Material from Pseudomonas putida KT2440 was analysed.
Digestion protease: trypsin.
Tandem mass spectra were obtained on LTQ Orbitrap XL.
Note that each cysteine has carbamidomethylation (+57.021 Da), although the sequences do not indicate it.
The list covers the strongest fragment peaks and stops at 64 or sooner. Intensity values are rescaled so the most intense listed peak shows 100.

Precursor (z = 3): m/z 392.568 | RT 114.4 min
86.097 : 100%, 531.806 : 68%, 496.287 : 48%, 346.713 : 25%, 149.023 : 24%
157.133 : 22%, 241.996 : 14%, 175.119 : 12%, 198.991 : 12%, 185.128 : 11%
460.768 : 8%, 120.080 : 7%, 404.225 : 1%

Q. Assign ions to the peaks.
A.
86.10: imm(L/I)
157.13: a2
175.12: y1
185.13: b2
346.71: y5 2+
404.23: y6 2+
460.77: y7 2+
496.29: y8 2+
531.81: y9 2+

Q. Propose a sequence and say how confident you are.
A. {"IAALDVVYRR": "almost certain"}